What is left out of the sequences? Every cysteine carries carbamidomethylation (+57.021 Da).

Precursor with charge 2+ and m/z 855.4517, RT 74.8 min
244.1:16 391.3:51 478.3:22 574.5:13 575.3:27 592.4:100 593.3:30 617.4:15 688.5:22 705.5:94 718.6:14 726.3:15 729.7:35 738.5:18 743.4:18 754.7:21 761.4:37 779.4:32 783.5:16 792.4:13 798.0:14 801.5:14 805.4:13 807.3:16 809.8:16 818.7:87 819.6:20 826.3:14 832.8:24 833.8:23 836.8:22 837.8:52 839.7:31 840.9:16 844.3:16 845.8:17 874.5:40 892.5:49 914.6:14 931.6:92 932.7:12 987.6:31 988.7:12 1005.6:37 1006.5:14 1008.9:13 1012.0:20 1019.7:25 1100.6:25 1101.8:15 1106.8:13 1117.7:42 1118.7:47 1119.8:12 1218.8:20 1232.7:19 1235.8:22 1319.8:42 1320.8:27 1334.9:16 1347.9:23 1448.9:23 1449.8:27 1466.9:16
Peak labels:
244.1 → y_2
391.3 → y_3
478.3 → y_4
592.4 → y_5
705.5 → y_6
818.7 → y_7
931.6 → y_8
1117.7 → y_9
1218.8 → y_10
1347.9 → y_11
738.5 → y_12²⁺
593.3 → b_5
779.4 → b_6
892.5 → b_7
1005.6 → b_8
1118.7 → b_9
1232.7 → b_10
1319.8 → b_11
1466.9 → b_12
688.5 → y_6-NH3
914.6 → y_8-NH3
761.4 → b_6-H2O
874.5 → b_7-H2O
987.6 → b_8-H2O
1448.9 → b_12-H2O
1449.8 → b_12-NH3
575.3 → b_5-H2O or y_5-NH3
1100.6 → b_9-H2O or y_9-NH3
819.6 → y_7+i
932.7 → y_8+i
988.7 → b_8-H2O+i
1006.5 → b_8+i
1119.8 → b_9+i
1320.8 → b_11+i
Suggested sequence: SFQETWLILNSFPK (secure)
PTMs: none | Elemental formula: C82H120N18O22 | Precursor error: +3.7 ppm | Explained intensity: 67% | Species: Trypanosoma brucei | Neutral mass: 1708.889 Da | Residues the ladder does not order: S1-F2, P13-K14

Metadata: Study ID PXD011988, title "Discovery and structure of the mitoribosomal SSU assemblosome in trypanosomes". Sample origin: Trypanosoma brucei brucei TREU927. Sample details: strain: TREU927; material: affinity-purified mitoribosomal small subunit assembly intermediate. The protease here was trypsin. Instrument: LTQ Orbitrap Elite. Fragment masses are of low resolution, good to about 0.5 m/z.